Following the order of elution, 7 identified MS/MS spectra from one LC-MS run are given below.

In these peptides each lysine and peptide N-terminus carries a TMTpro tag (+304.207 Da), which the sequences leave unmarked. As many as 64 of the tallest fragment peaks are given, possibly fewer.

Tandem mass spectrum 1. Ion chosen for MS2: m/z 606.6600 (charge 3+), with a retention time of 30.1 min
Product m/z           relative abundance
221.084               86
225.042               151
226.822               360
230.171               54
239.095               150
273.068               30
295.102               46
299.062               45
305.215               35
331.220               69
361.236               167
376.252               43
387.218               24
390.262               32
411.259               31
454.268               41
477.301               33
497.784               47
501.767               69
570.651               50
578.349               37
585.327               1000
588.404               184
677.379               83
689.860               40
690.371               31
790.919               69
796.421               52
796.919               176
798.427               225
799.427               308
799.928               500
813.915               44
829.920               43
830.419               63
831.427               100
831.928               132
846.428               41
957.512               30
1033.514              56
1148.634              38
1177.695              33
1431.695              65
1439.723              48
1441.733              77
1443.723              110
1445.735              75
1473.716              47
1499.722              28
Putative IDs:
- ATEAM(ox)SADNKR | fairly high
From protein: HTH cro/C1-type domain-containing protein (Bd1885, Q6MLW8)
Species: Bdellovibrio bacteriovorus
Fragment ions:
cleaved tag 305.215
y3^2+ 361.236
b1 376.252
y5^2+ 454.268
b2 477.301
y6^2+ 497.784
a3 578.349
prec-64^3+ 585.327
b4 677.379
b10-17^2+ 813.915
b8-64 1033.514
y8-64 1148.634

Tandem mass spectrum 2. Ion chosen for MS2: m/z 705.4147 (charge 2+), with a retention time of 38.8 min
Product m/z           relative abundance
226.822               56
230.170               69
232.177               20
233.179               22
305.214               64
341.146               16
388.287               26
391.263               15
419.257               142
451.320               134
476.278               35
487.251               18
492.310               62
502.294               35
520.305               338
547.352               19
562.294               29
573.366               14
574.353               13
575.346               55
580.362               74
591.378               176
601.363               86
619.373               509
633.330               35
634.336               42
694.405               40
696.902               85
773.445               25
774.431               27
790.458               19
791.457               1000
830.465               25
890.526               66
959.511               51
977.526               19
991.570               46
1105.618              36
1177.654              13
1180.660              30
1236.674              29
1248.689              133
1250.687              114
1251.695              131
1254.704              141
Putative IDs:
- NTVPNEK | high
From protein: Serine hydroxymethyltransferase (glyA, Q6MLK1)
Species: Bdellovibrio bacteriovorus
Fragment ions:
cleaved tag 305.214
internal PNE 341.146
a1 391.263
b1 419.257
y1 451.320
a2 492.310
b2-18 502.294
b2 520.305
y2 580.362
a3 591.378
b3-18 601.363
b3 619.373
y3 694.405
prec-17^2+ 696.902
y4-18 773.445
y4-17 774.431
y4 791.457
b5 830.465
y5 890.526
b6 959.511
y6 991.570

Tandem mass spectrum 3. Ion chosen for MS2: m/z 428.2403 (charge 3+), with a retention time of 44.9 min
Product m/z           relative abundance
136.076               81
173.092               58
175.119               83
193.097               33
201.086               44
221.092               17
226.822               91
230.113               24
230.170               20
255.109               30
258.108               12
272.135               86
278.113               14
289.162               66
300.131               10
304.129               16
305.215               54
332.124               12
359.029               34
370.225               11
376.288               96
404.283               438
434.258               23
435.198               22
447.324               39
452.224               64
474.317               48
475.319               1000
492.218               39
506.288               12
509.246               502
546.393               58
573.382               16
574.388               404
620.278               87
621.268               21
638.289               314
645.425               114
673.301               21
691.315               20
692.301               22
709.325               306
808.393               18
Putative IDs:
- VAVAEGYNR | high
From protein: Protein translocase subunit SecD (secD, Q6MKZ2)
Species: Bdellovibrio bacteriovorus
Fragment ions:
immonium Y 136.076
internal AE-28 173.092
y1 175.119
internal GY-28 193.097
internal AE 201.086
internal GY 221.092
internal AEG 258.108
y2-17 272.135
internal YN 278.113
y2 289.162
cleaved tag 305.215
a1 376.288
b1 404.283
y3-17 435.198
a2 447.324
y3 452.224
b2 475.319
y4-17 492.218
y4 509.246
a3 546.393
b3 574.388
y5-18 620.278
y5-17 621.268
y5 638.289
b4 645.425
y6-18 691.315
y6-17 692.301
y6 709.325
y7 808.393

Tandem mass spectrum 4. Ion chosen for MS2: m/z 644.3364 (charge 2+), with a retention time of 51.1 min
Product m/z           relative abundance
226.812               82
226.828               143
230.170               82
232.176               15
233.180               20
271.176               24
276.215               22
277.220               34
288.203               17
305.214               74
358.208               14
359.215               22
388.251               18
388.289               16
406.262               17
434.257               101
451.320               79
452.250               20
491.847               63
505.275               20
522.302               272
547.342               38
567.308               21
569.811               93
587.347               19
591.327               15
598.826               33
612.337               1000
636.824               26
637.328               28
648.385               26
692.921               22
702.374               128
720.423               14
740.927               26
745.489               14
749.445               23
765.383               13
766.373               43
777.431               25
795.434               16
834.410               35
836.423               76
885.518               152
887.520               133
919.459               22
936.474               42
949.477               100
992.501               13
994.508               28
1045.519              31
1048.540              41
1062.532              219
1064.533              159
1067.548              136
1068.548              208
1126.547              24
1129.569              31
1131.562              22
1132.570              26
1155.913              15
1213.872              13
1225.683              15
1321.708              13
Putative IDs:
- M(ox)AQDFSLR | fairly high
From protein: DNA gyrase subunit A (gyrA, Q6MRR7)
Species: Bdellovibrio bacteriovorus
Fragment ions:
y2-17 271.176
y2 288.203
cleaved tag 305.214
y3-17 358.208
b1 452.250
b2-18 505.275
y4 522.302
b3-64 587.347
prec-64^2+ 612.337
y5 637.328
b4-64 702.374
y6 765.383
b4 766.373
y7 836.423
b6-64 936.474
Likely co-fragmented peptide: ELTEGDVKK [z=3] - y1 451.320, b2 547.342, b3 648.385, b4 777.431, b6 949.477, b7 1048.540

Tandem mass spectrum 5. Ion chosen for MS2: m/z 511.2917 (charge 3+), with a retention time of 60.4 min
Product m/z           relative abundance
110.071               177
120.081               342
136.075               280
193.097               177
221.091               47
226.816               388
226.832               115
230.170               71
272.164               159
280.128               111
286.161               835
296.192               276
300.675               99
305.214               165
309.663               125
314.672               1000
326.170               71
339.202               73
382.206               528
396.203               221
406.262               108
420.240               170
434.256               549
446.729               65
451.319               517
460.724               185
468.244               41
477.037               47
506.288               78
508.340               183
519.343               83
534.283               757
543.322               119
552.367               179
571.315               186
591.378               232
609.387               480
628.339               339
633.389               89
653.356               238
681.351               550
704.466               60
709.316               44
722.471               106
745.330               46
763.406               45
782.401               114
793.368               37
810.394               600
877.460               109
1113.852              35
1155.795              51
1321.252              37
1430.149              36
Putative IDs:
- DNFELGTK | high
From protein: Outer membrane protein beta-barrel domain-containing protein (Bd1000, Q6MP64)
Species: Bdellovibrio bacteriovorus
Fragment ions:
immonium F 120.081
y3-18^2+ 296.192
cleaved tag 305.214
b1 420.240
y1 451.319
a2 506.288
b2 534.283
y2 552.367
y3-18 591.378
y3 609.387
a3 653.356
b3 681.351
y4-18 704.466
y4 722.471
a4 782.401
b4-17 793.368
b4 810.394

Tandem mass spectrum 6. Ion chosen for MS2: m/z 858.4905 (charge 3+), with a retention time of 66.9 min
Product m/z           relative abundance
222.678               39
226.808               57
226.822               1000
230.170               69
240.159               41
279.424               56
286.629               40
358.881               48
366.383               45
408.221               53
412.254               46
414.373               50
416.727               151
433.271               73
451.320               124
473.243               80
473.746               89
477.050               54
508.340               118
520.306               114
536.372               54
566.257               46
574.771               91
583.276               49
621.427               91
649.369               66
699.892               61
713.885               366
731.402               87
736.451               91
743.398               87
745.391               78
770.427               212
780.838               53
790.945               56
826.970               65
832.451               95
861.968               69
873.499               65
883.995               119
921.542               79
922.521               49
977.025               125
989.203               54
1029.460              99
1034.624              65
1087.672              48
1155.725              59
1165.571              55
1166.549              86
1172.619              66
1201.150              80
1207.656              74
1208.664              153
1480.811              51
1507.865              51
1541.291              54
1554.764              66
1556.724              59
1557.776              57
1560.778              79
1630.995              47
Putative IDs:
- TDKETNEILNADLGK | high
From protein: Protein-export membrane protein SecF (secF, Q6MKZ3)
Species: Bdellovibrio bacteriovorus
Fragment ions:
internal ILNA 412.254
y1 451.320
y2 508.340
y3 621.427
b6^2+ 649.369
b7^2+ 713.885
y4 736.451
b8^2+ 770.427
b9^2+ 826.970
b10^2+ 883.995
y6 921.542
b12^2+ 977.025
y7 1034.624

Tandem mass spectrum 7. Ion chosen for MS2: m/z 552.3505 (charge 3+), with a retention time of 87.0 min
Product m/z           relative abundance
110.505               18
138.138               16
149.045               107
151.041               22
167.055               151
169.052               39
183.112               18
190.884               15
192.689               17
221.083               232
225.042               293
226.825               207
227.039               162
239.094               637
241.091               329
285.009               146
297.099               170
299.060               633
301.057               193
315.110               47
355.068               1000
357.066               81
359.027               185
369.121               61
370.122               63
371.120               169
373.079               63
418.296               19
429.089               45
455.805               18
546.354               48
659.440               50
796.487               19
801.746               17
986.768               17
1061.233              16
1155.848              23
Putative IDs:
- LQLLSPFTK | fairly high
From protein: Aconitate hydratase A (leuC, Q6MJJ3)
Species: Bdellovibrio bacteriovorus
Fragment ions:
b1 418.296
b2 546.354
b3 659.440
y4 796.487

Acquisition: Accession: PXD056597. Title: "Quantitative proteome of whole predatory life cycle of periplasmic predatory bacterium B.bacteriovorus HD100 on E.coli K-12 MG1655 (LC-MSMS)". The sample was prepared from Bdellovibrio bacteriovorus HD100. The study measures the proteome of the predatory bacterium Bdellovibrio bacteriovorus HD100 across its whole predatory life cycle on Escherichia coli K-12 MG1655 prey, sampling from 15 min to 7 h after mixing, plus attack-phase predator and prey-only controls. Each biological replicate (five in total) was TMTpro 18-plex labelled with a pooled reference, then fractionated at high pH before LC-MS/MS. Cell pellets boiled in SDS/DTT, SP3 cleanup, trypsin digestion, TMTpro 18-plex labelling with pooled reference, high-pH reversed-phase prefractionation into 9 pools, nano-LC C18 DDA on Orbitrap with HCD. Experimental condition: strain: HD100 and K-12 MG1655; material: cell pellet; genotype: wild type; medium: Ca/HEPES buffer. Peptides were generated by digestion with trypsin. Acquisition was done on Orbitrap Fusion Lumos.